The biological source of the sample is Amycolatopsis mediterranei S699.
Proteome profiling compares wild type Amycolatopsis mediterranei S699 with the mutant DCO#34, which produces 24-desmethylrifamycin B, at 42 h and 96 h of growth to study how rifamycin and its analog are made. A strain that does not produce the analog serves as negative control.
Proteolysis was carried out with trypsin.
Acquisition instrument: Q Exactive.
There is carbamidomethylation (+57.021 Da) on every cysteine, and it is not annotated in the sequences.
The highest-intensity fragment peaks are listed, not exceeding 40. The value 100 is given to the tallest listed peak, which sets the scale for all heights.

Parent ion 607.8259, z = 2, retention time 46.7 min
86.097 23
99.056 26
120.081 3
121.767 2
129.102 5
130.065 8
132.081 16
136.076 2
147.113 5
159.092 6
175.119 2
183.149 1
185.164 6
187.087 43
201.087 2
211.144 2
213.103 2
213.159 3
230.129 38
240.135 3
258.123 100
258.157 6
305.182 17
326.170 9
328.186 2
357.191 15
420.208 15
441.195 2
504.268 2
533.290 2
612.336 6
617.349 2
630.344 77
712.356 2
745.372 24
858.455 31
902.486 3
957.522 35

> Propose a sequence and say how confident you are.
AWVLDPIDGTK
ID confidence: 0.99

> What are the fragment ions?
immonium L/I (86.097), y1-H2O (129.102), y1 (147.113), immonium W (159.092), internal PI-CO (183.149), internal VL-CO (185.164), internal PI (211.144), internal VL (213.159), a2 (230.129), b2 (258.123), y3 (305.182), internal LDP (326.170), internal VLD (328.186), b3 (357.191), y4 (420.208), internal DPID (441.195), y5 (533.290), y6-H2O (612.336), y6 (630.344), y7 (745.372), y8 (858.455), y9 (957.522)

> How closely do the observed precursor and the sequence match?
Taking 607.8244 as the calculated m/z, the error equals +2.4 ppm.

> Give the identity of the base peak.
The peak at m/z 258.123 is assigned to b2, which represents the first 2 residues (AW), charge 1+.

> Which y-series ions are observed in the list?
y1, y3, y4, y5, y6, y7, y8 and y9.